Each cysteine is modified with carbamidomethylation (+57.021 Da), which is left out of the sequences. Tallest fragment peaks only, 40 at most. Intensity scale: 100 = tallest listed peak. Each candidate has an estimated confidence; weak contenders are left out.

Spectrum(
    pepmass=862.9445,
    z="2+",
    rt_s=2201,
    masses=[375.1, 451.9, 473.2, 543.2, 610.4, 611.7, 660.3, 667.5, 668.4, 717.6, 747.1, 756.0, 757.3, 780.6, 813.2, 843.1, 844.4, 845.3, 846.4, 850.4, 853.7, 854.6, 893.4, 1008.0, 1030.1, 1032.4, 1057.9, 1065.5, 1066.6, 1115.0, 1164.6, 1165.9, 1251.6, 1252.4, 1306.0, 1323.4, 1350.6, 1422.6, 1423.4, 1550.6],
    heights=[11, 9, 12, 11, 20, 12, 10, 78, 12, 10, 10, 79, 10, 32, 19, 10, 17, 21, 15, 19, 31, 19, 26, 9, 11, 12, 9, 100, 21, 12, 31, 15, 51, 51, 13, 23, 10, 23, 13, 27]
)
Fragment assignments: 473.2 [y4], 610.4 [y5 +H], 667.5 [y6 +G], 780.6 [y7 +L], 893.4 [y8 +L], 1065.5 [y10 +GD], 1164.6 [y11 +V], 1251.6 [y12 +S], 1350.6 [y13 +V], 756.0 [y14²⁺ +C], 813.2 [y15²⁺ +D], 375.1 [b3 +VDC], 660.3 [b6 +VSV], 1252.4 [b12], 1323.4 [b13 +A], 1422.6 [b14 +V], 1550.6 [b15 +Q], 543.2 [b5-H2O], 853.7 [p-H2O²⁺], 668.4 [y6+i], 1066.6 [y10+i], 1423.4 [b14+i]
Sequence: VDCVSVGDLLGHAVQR
Estimated probability: 99%
Modifications: only the fixed ones
Formula: C72H121N23O24S
Calculated monoisotopic mass: 1723.8676 Da
Precursor mass error: +4.0 ppm
Share of listed intensity explained: 75%
Cleavages seen: 14 of 15
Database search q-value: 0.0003
Protein match: Ribose-phosphate pyrophosphokinase (prs, B2UL20)
Organism: Akkermansia muciniphila
Precursor neutral mass: 1723.874 Da
Residues whose order the peaks leave open: G7-D8

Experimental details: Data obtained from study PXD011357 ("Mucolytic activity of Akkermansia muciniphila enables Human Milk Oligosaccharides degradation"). The material is from Akkermansia muciniphila ATCC BAA-835. Conditions of this sample: strain: Muc T (ATCC BAA-835); material: cells; genotype: wild type; medium: basal medium with 0.5% purified mucin; time: 15 h. Protease used: trypsin. Spectra from LTQ Orbitrap, fragmentation method CID. Fragment tolerance: 0.5 m/z.